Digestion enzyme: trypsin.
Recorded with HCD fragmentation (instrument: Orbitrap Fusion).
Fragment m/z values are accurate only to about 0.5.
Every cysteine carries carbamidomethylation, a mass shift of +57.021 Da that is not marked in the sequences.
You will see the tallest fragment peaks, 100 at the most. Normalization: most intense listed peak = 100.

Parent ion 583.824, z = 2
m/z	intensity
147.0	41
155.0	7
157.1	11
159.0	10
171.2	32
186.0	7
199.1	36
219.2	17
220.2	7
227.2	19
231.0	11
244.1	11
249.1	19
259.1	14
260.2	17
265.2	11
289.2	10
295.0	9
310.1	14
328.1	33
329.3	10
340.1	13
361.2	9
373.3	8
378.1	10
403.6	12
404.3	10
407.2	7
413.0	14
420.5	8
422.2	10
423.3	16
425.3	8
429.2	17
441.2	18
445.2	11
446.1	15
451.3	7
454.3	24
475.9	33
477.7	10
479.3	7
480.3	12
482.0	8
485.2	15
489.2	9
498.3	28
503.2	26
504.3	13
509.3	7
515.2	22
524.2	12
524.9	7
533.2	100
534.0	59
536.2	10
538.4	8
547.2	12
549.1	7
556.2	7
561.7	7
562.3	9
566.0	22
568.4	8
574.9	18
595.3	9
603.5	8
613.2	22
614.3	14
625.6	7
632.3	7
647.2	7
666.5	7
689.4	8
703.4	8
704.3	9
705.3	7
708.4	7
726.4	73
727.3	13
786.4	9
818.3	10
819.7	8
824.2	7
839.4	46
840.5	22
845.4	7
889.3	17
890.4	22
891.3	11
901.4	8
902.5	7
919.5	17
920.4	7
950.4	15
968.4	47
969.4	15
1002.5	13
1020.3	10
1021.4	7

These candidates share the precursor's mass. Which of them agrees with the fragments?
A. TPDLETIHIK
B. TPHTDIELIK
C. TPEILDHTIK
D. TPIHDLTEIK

TPEILDHTIK (C). Matches (b and y ions) = 9 for A, 9 for B, 17 for C and 9 for D.

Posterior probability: 99%
Identified fragments: 147.0: y1 +K | 260.2: y2 +I | 361.2: y3 +T | 498.3: y4 +H | 613.2: y5 +D | 726.4: y6 +L | 839.4: y7 +I | 968.4: y8 +E | 533.2: y9^2 +P | 199.1: b2 +TP | 328.1: b3 +E | 441.2: b4 +I | 480.3: y4-H2O | 595.3: y5-H2O | 708.4: y6-H2O | 475.9: y8-H2O^2 | 310.1: b3-H2O | 536.2: b5-H2O | 889.3: b8-H2O | 1002.5: b9-H2O | 171.2: a2 | 574.9: precursor-H2O^2 | 727.3: y6 M+1 | 840.5: y7 M+1 | 969.4: y8 M+1